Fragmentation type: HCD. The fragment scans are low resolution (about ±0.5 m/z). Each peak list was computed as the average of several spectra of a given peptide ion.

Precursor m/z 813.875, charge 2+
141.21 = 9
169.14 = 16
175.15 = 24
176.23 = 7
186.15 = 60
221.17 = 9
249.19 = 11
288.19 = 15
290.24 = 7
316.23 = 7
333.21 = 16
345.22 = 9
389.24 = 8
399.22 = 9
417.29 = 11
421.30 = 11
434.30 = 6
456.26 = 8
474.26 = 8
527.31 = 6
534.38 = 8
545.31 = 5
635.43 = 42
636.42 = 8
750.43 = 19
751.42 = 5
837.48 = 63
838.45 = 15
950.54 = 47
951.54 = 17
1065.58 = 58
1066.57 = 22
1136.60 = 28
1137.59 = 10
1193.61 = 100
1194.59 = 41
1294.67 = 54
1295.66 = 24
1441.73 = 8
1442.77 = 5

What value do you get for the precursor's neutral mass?
Applying (m/z − 1.00728) × 2 yields 1625.735 Da.

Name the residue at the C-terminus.
That is arginine (R).

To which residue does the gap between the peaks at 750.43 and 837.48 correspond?
With a residue mass of 87.03, serine (S) matches the gap of 87.05.

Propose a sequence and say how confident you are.
ANFTGADLSDTLMDR
Reliability: 0.99

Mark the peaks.
1193.61 is y11 | 837.48 is y7 | 186.15 is b2 | 1065.58 is y9 | 1294.67 is y12 | 950.54 is y8 | 635.43 is y5 | 1194.59 is y11 isotope | 1136.60 is y10 | 175.15 is y1 | 1295.66 is y12 isotope | 1066.57 is y9 isotope | 750.43 is y6 | 951.54 is y8 isotope | 169.14 is b2-NH3 | 333.21 is b3 | 838.45 is y7 isotope | 417.29 is b4-NH3 | 421.30 is y3 | 1137.59 is y10 isotope | 534.38 is y4 | 636.42 is y5 isotope | 1441.73 is y13 | 474.26 is b5-NH3 | 290.24 is y2 | 316.23 is b3-NH3 | 434.30 is b4 | 545.31 is b6-NH3 | 751.42 is y6 isotope | 1442.77 is y13 isotope

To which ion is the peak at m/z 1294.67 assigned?
The ion y12 gives the peak at m/z 1294.67; it corresponds to the last 12 residues (TGADLSDTLMDR), charge 1+.

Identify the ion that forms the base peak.
m/z 1193.61 is identified as y11, representing the last 11 residues (GADLSDTLMDR), charge 1+.

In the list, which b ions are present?
b2, b3 and b4.